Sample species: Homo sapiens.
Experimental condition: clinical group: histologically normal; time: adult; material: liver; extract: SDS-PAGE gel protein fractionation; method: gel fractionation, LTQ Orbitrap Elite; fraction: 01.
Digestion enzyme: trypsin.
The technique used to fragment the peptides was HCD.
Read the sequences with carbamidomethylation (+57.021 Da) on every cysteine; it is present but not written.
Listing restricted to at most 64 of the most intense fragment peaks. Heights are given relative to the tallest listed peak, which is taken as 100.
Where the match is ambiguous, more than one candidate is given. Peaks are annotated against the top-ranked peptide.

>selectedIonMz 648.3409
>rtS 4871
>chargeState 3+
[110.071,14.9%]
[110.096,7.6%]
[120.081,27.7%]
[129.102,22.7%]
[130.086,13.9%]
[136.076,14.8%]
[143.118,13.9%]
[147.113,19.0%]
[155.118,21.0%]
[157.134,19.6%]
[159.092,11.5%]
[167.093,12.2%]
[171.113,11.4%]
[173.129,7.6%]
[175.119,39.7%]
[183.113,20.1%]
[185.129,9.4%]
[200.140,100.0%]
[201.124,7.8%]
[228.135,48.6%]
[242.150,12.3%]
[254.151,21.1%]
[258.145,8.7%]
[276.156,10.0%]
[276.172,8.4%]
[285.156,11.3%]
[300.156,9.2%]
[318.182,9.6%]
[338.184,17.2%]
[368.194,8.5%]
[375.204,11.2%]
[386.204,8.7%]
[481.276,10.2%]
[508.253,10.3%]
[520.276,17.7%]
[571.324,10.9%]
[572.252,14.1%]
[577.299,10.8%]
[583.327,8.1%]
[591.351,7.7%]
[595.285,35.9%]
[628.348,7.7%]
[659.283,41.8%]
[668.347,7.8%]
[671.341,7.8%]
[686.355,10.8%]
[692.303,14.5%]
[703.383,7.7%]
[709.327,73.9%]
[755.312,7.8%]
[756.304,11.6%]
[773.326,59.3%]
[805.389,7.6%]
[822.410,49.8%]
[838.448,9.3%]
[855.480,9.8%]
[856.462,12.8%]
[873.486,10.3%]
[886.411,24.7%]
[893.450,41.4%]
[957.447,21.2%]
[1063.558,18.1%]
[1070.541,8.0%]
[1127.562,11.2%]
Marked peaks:
120.081 → immonium F
136.076 → immonium Y
143.118 → int LG-CO
157.134 → int LA-CO
171.113 → int LG
175.119 → y1+
185.129 → int LA
200.140 → a2+
228.135 → b2+
242.150 → int GLA
285.156 → b3+
318.182 → int LFG
338.184 → y2+
368.194 → b4-H2O+
375.204 → int FGLG
386.204 → b4+
481.276 → b5-H2O+
508.253 → y4-CH4SO+
572.252 → y4+
595.285 → y5-CH4SO+
628.348 → b6-H2O+
659.283 → y5+
686.355 → b7-NH3+
703.383 → b7+
709.327 → y6-CH4SO+
755.312 → y6-H2O+
756.304 → y6-NH3+
773.326 → y6+
822.410 → y7-CH4SO+
855.480 → b9-H2O+
856.462 → b9-NH3+
873.486 → b9+
886.411 → y7+
893.450 → y8-CH4SO+
957.447 → y8+
1063.558 → y10-CH4SO+
1070.541 → y9+
1127.562 → y10+
Candidates, best first:
- NLGTLFGLGLALNSSM(+15.99)YR [0.99]
PTMs: oxidation on M16; Molecular formula: C86H139N23O26S; Calculated monoisotopic mass: 1941.9982 Da; Mass error: +1.4 ppm; Protein: Glucose-6-phosphatase catalytic subunit 1 (G6PC1, P35575); Protein positions: 264-281; Species: Homo sapiens